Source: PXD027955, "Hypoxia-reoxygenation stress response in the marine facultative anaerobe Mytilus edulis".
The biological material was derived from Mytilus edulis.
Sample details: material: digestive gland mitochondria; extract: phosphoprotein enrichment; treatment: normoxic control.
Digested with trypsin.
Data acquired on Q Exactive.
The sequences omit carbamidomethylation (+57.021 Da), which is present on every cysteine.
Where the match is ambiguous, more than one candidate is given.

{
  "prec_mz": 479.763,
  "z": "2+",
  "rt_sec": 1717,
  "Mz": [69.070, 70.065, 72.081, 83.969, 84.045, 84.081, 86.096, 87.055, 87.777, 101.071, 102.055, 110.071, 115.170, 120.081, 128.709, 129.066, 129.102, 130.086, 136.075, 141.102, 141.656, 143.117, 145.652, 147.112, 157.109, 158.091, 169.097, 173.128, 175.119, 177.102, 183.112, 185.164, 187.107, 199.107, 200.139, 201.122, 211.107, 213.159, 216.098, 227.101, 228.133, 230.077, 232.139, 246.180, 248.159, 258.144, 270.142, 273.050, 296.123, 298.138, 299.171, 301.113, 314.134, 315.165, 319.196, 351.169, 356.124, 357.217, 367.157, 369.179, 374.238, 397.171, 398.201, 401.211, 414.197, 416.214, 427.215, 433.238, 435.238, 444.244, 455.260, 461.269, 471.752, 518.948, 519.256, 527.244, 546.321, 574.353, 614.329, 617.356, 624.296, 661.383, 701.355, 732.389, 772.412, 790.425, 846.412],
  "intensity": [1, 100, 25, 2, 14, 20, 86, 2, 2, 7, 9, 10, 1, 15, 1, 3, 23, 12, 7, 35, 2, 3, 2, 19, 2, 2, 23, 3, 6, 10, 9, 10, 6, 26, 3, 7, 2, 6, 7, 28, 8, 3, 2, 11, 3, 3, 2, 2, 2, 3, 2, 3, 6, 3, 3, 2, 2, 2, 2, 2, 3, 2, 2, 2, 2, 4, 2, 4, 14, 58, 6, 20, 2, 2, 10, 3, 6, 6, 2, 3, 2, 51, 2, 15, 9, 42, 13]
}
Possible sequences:
- APESLSQVK (99%)
Modified residues: none
Molecular formula: C41H71N11O15
Calculated monoisotopic mass: 957.5131 Da
Explained intensity: 78%
Bond coverage: 8 of 8
From protein: Haloacid dehalogenase-like hydrolase domain-containing 5 (MEDL_65606, A0A8S3VKH6)
Taxon: Mytilus edulis
Observed mass: 957.511 Da
Annotation:
  70.07 imm(P)
  86.10 imm(L/I)
  444.24 y8++
  661.38 y6
  790.43 y7
  141.10 a2
  227.10 PE internal
  199.11 PE-CO internal
  72.08 imm(V)
  169.10 b2
  129.10 y1-H2O
  84.08 imm(K-NH3)
  461.27 y4
  147.11 y1
  84.05 imm(E-H2O)
  435.24 y8-H2O++
  130.09 y1-NH3
  246.18 y2
  102.06 imm(E)
  183.11 SL-H2O internal
  772.41 y7-H2O
  228.13 QV internal
  216.10 SQ internal
  201.12 SL internal
  101.07 imm(Q)
  314.13 PES internal
  574.35 y5
  416.21 SLSQ internal
  298.14 b3
  200.14 QV-CO internal
  173.13 SL-CO internal
  315.17 SQV internal
  374.24 y3
  367.16 b4-H2O
  427.22 PESL internal
  296.12 PES-H2O internal
  270.14 a3